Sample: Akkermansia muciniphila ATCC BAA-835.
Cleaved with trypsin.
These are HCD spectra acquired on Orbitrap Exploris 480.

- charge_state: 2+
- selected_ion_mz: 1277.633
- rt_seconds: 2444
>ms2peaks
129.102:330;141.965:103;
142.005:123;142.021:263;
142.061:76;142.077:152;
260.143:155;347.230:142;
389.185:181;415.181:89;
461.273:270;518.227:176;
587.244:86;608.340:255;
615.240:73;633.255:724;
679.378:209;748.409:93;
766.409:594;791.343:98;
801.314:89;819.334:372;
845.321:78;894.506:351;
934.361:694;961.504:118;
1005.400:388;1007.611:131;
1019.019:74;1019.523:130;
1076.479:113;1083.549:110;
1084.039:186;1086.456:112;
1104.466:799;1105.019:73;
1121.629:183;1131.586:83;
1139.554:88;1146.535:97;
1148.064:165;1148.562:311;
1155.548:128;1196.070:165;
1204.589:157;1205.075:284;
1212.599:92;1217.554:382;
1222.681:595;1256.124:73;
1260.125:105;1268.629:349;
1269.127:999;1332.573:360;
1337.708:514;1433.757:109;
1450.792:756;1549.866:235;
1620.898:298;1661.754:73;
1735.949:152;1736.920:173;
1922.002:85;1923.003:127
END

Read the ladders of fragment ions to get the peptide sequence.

Precursor m/z = 1277.633, charge = 2+, neutral mass = 2553.251 Da.

y ions in order from the C-terminus, measured from water plus a proton (19.018):
y? 347.230: +328.212 = a gap that this step does not resolve
y? 461.273: +114.043 = N
y? 608.340: +147.067 = F
y? 679.378: +71.038 = A
y? 766.409: +87.031 = S
y? 894.506: +128.097 = K
y? 1121.629: +227.123 = a gap (could be A + R, or L/I + N, or Q + V, in either order)
y? 1222.681: +101.052 = T
y? 1337.708: +115.027 = D
y? 1450.792: +113.084 = L/I
y? 1549.866: +99.074 = V
y? 1620.898: +71.032 = A
y? 1922.002: +301.104 = a gap (could be D + W, in either order)
MH+ - last y ion: 632.26 = a gap that this step does not resolve

Beginning at a proton (1.007), read the b ions from the N-terminus:
b2 260.143: +259.136 = a gap (could be K + M, in either order)
b3 389.185: +129.042 = E
b4 518.227: +129.042 = E
b5 633.255: +115.028 = D
b6 819.334: +186.079 = W
b7 934.361: +115.027 = D
b8 1005.400: +71.039 = A
b9 1104.466: +99.066 = V
b10 1217.554: +113.088 = L/I
b11 1332.573: +115.019 = D

Together the steps give [gap 259.136]EEDWDAVLDT[gap 227.123]KSAFN[gap 328.212], with each open stretch written as its mass. Leu and Ile weigh the same, so both are written L.

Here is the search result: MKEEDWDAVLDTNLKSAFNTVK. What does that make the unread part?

259.136 = MK (calculated 259.135)
227.123 = NL (calculated 227.127)
328.212 = TVK (calculated 328.211)
The whole peptide comes to 2553.242 Da, against 2553.251 measured.

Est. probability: 0.99
Matched peaks:
1269.127	precursor-NH3++
1104.466	b9
1450.792	y13
633.255	b5
934.361	b7
1222.681	y11
766.409	y7
1337.708	y12
1005.400	b8
1217.554	b10
819.334	b6
1332.573	b11
894.506	y8
1268.629	precursor-H2O++
129.102	y1-H2O
1148.562	y20++ isotope
1620.898	y15
461.273	y4
608.340	y5
1549.866	y14
679.378	y6
1121.629	y10
389.185	b3
518.227	b4
1196.070	b21-NH3++
1148.064	y20++
260.143	b2
347.230	y3
1019.523	y18++ isotope
1923.003	y17 isotope
961.504	y17++
1076.479	a9
1086.456	b9-H2O
1083.549	y19++
1433.757	y13-NH3
791.343	a6
1146.535	b20-NH3++
1139.554	y20-NH3++
1922.002	y17
1019.019	y18++
615.240	b5-H2O